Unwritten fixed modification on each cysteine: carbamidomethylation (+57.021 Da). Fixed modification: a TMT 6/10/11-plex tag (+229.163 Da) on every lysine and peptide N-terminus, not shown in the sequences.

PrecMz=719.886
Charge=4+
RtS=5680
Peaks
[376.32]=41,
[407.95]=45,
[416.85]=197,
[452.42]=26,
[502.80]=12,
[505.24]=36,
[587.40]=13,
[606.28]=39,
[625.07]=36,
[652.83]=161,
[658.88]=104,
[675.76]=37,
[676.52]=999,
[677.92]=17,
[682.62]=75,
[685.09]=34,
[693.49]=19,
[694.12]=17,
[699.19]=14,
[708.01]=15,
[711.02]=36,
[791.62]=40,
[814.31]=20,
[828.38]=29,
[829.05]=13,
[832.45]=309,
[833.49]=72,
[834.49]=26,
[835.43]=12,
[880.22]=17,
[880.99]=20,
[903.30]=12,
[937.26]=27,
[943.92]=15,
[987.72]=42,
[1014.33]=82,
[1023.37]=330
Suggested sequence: KAEEEEEIDIDLTAPETEK (0.99)
Mods: only the fixed ones | Theoretical neutral mass: 2875.5159 Da | Bonds covered: 7 of 18 | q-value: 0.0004 | Observed mass: 2875.515 Da | Order not shown by the fragments: K1-E7, I8-L12, P15-E16
Identified fragments: 376.32 -> y1, 416.85 -> y5^2, 452.42 -> y6^2, 505.24 -> y2, 606.28 -> y3, 652.83 -> b7^2, 832.45 -> y5, 833.49 -> y5 M+1, 937.26 -> b12^2, 987.72 -> b13^2, 1014.33 -> b14-H2O^2, 1023.37 -> b14^2

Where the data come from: In terms of species, the sample is from Mus musculus. Protein cleavage by trypsin. Fragmented using CID. Expect fragment mass errors of up to 0.5 m/z.